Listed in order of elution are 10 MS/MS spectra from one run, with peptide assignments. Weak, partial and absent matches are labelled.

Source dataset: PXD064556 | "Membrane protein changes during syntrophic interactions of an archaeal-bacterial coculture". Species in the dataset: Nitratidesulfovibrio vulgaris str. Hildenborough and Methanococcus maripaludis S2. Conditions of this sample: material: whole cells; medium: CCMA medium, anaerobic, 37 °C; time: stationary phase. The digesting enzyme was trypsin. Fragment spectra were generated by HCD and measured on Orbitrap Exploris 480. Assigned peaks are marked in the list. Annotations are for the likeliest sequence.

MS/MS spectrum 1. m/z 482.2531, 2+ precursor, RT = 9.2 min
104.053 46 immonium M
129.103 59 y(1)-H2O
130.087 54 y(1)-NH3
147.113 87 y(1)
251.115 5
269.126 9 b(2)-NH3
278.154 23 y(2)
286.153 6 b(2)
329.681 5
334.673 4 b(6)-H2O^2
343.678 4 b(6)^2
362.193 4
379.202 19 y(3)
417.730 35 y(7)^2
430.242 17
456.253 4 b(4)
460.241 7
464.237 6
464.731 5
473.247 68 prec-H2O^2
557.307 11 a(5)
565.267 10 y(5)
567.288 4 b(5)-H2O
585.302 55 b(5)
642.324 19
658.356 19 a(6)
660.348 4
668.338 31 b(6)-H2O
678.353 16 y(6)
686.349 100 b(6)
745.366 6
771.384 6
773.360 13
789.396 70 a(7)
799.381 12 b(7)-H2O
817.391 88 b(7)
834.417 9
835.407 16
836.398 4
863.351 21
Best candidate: ERLGETMK
Est. probability: 99%
Matched intensity: 85%
Cleavages seen: 7 of 7
Protein: Sulfite reductase, dissimilatory-type subunit alpha (dsvA, P45574)
Location: 377-384

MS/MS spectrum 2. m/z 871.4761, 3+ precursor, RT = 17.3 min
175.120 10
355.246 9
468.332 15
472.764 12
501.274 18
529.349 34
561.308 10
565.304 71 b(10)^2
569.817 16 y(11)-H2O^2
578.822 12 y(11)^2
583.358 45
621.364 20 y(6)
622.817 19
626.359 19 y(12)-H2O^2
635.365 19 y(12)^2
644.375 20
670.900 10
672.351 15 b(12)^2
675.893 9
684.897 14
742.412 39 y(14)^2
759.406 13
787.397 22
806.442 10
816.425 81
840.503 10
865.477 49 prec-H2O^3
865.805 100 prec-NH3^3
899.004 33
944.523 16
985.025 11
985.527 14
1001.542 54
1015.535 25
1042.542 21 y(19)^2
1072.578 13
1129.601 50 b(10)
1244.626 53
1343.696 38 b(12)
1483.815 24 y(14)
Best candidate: VNPAFFRPAEVDILIGDHTKASSK
Est. probability: 60%
Not ruled out: other (prob. 40%)

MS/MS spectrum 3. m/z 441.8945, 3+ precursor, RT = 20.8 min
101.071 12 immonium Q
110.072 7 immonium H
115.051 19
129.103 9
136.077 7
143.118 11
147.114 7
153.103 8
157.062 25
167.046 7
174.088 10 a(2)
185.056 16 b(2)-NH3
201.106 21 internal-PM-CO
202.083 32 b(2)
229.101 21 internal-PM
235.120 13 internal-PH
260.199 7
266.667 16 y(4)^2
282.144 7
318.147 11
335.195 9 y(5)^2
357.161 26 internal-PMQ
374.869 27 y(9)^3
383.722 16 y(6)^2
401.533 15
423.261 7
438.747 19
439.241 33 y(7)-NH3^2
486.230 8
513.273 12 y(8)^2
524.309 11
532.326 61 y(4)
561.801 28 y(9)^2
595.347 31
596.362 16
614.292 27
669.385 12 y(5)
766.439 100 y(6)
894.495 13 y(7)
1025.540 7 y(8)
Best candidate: SNPMQPHPLFR
Est. probability: 99%
Matched intensity: 66%
Cleavages seen: 6 of 10
Protein: CTP synthase (pyrG, Q72BL2)
Location: 523-533
Probable second peptide in the scan: GGKADGAGIATYLK (3+), giving 115.051 is b(2), 147.114 is y(1), 260.199 is y(2), 423.261 is y(3), 486.230 is b(6), 524.309 is y(4), 595.347 is y(5), 614.292 is b(8)

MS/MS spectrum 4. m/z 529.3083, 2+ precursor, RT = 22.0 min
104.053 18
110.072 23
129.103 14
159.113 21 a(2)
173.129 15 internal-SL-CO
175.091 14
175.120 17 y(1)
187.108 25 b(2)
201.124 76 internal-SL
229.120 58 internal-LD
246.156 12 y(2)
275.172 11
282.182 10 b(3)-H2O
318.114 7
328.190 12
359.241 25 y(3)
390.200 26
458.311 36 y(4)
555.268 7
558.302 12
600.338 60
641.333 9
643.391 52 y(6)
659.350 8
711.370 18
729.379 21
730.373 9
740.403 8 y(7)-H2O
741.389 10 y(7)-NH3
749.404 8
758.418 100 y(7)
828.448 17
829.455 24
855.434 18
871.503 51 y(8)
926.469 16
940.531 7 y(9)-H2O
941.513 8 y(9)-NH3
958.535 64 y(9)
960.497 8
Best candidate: VSLDNAVIAR
Est. probability: 99%
Matched intensity: 62%
Cleavages seen: 8 of 9
Protein: Ribosome maturation protein SDO1 (MMP0250, Q6M0M0)
Location: 2-11
Probable second peptide in the scan: MADVVMTYK (2+), giving 318.114 is b(3), 641.333 is y(5), 855.434 is y(7), 926.469 is y(8)

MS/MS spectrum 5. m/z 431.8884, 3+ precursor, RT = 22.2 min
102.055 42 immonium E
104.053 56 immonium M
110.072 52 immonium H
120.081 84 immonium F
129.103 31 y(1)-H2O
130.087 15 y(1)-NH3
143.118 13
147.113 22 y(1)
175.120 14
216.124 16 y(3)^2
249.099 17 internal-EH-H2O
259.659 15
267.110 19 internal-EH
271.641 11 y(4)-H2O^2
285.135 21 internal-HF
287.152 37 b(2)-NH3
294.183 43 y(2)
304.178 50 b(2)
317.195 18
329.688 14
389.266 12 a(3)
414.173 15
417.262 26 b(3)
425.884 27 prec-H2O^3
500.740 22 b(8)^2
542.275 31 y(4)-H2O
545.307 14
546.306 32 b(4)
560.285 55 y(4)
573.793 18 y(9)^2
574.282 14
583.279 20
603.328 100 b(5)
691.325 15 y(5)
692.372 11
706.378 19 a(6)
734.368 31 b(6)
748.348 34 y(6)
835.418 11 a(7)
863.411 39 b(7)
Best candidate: FRIEGMEHFK
Est. probability: 99%
Matched intensity: 87%
Cleavages seen: 9 of 9
Protein: 1-acyl-sn-glycerol-3-phosphate acyltransferase, putative (DVU_1688, Q72BE8)
Location: 74-83

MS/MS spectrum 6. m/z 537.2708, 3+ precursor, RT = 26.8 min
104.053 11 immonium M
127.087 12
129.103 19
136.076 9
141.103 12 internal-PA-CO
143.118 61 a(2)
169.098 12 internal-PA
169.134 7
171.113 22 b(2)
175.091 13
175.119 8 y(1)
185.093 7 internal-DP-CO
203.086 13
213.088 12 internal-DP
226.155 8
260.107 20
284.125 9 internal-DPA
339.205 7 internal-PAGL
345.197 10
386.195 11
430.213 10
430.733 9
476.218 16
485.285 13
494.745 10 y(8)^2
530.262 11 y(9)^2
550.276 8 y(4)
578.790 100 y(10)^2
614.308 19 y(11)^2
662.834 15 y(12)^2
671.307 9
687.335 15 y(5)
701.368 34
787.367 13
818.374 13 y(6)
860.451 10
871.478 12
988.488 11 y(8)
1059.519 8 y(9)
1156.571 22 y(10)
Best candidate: GIDPAPAGLMHNFNR
Est. probability: 99%
Matched intensity: 61%
Cleavages seen: 10 of 14
Protein: Oligopeptide-binding protein, putative (DVU_2084, Q72AB3)
Location: 537-551

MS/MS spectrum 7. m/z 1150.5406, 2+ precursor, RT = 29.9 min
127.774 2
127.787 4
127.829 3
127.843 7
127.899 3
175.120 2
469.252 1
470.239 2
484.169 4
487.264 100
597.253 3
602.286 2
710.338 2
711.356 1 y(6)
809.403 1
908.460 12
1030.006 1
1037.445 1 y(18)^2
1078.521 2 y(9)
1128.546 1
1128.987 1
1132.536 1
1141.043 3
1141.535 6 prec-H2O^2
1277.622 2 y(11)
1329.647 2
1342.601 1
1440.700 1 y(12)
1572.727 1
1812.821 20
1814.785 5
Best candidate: IIGDNTDMYAQGYFAYDSKK
Est. probability: 90%
Matched intensity: 6%
Cleavages seen: 5 of 19
Protein: Pyruvate:ferredoxin oxidoreductase (poR, Q726T1)
Location: 439-458

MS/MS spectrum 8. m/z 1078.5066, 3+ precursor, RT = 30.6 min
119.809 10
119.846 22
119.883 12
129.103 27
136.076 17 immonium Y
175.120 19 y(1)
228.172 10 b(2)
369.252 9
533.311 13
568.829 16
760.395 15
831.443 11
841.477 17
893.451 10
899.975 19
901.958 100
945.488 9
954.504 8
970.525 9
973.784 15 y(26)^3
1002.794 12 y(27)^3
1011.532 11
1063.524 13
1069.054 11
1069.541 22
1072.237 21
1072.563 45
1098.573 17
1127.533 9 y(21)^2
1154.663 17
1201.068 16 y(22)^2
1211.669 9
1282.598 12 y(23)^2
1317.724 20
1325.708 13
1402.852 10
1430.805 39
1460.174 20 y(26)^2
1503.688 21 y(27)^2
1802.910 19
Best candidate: VKSPEEYFQQQDFELGATGRGEGFSAAER
Est. probability: 60%
Not ruled out: other (prob. 40%)
Probable second peptide in the scan: VRLTNGLEVTAYIPGEGHNLQEHSVVMIR (3+), giving 841.477 is y(7), 970.525 is y(8), 1098.573 is y(9), 1154.663 is b(11), 1211.669 is y(10), 1317.724 is b(12), 1325.708 is y(11), 1430.805 is b(13), 1802.910 is y(16)

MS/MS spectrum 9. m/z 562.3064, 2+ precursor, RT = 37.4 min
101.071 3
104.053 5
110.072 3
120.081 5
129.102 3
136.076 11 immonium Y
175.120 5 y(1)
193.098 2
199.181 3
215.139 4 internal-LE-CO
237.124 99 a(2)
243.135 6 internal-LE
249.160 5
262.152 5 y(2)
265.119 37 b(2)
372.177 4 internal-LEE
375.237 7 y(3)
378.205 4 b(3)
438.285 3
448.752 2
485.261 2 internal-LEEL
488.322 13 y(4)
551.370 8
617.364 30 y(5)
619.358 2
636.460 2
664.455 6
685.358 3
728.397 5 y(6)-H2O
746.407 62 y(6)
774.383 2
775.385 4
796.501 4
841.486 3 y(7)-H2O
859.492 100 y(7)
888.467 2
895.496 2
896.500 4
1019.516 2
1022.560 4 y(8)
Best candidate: TYLEELLSR
Est. probability: 99%
Matched intensity: 84%
Cleavages seen: 8 of 8
Protein: Flagellar hook-length control domain protein (DVU_1445, Q72C39)
Location: 319-327
Probable second peptide in the scan: RPLALIMLDIDHFK (3+), giving 438.285 is b(4), 551.370 is b(5), 664.455 is b(6), 774.383 is y(6)

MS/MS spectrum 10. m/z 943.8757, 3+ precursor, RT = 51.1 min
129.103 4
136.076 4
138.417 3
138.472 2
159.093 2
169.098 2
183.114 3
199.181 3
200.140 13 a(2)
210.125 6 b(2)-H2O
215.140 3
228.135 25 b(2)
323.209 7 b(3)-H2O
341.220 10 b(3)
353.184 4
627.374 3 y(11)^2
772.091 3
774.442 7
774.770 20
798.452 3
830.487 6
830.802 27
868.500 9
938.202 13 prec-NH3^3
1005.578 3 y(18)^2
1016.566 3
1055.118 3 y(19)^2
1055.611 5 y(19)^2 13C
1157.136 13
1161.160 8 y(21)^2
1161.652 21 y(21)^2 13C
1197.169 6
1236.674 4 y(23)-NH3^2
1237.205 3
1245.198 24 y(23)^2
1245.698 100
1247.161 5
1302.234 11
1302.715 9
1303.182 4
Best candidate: QVIPAPDVAEKLLSDTLREVIQPAAR
Est. probability: 60%
Not ruled out: other (prob. 40%)